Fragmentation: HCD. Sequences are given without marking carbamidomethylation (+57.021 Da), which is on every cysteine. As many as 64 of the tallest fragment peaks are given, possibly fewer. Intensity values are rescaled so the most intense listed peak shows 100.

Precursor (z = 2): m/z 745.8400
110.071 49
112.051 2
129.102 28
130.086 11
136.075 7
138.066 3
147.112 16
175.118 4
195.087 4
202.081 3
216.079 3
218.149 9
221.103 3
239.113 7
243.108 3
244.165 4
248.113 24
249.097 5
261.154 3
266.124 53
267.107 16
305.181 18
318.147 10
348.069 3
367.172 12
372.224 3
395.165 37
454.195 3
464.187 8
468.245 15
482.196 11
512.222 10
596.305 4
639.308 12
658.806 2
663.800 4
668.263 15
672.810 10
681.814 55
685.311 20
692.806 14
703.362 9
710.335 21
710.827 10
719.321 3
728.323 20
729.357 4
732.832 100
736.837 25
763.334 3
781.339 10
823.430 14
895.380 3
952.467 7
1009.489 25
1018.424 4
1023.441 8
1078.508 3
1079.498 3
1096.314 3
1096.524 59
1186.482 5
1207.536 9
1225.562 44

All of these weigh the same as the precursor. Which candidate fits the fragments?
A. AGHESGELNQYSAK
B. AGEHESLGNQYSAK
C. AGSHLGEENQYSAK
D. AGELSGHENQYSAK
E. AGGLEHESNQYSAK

A fits best. Per candidate, the matched b and y ions number 20 for A, 13 for B, 11 for C, 11 for D and 11 for E.

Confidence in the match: 90%
Fragment matches: Imm-H (110.07), y1-H2O (129.10), y1-NH3 (130.09), Imm-Y (136.08), y1 (147.11), int GH (195.09), y2 (218.15), int HE-CO (239.11), int NQ (243.11), b3-H2O (248.11), int HE-H2O (249.10), b3 (266.12), int HE (267.11), y3 (305.18), a4 (367.17), b4 (395.17), b5-H2O (464.19), y4 (468.25), b5 (482.20), b10 2+ (512.22), y5 (596.31), b7 (668.26), y12-H2O 2+ (672.81), y12 2+ (681.81), y6 (710.34), prec-H2O 2+ (736.84), b8-H2O (763.33), b8 (781.34), y7 (823.43), b9 (895.38), y8 (952.47), y9 (1009.49), b10 (1023.44), y10-H2O (1078.51), y10-NH3 (1079.50), y10 (1096.52), y11 (1225.56)